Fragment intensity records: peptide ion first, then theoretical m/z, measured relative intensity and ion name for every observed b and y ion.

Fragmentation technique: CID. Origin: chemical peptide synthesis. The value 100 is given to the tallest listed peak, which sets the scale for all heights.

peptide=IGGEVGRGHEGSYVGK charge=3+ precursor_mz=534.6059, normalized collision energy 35
171.113 2 b2
228.134 1 b3
357.177 2 b4
432.228 8 b9^2+
438.714 1 y8^2+
456.245 1 b5
496.749 23 b10^2+
513.267 1 b6
525.260 6 b11^2+
573.786 17 y11^2+
610.320 6 y6
623.320 13 y12^2+
650.307 3 b13^2+
687.842 4 y13^2+
699.842 3 b14^2+
716.352 43 y14^2+
728.352 5 b15^2+
739.362 5 y7
744.863 100 y15^2+

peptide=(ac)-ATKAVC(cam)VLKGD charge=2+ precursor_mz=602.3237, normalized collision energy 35
191.066 3 y2
215.103 1 b2
266.160 1 y5^2+
319.161 58 y3
337.171 2 b6^2+
343.198 7 b3
386.705 3 b7^2+
414.235 25 b4
431.229 2 y8^2+
432.245 31 y4
443.247 7 b8^2+
495.276 33 y9^2+
507.294 5 b9^2+
513.303 41 b5
531.314 19 y5
535.805 45 b10^2+
545.800 45 y10^2+
673.334 16 b6
691.344 58 y6
772.402 100 b7
790.413 47 y7
861.450 61 y8
885.486 63 b8
989.545 5 y9
1013.581 11 b9
1070.603 1 b10
1090.593 2 y10

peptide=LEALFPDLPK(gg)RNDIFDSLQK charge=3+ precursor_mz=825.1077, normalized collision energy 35
243.134 1 b2
314.171 4 b3
427.255 2 b4
475.287 2 y4
574.324 4 b5
787.918 3 y12^2+
844.460 11 y13^2+
850.467 1 y7
901.973 2 y14^2+
942.504 1 b15^2+
950.500 100 y15^2+
1116.095 7 y18^2+

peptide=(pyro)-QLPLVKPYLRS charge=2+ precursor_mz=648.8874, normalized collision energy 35
322.176 27 b3
382.227 2 y6^2+
431.761 2 y7^2+
435.260 35 b4
534.329 11 b5
536.829 46 y9^2+
538.298 3 y4
596.366 11 b10^2+
635.351 100 y5
759.476 1 b7
763.446 60 y6
862.515 14 y7
975.599 3 y8

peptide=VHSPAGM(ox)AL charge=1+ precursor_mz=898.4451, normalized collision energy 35
350.174 1 y3
407.196 3 y4
478.233 2 y5
492.257 6 b5
549.278 2 b6
575.286 99 y6
662.318 100 y7
696.313 16 b7
767.350 34 b8
799.377 6 y8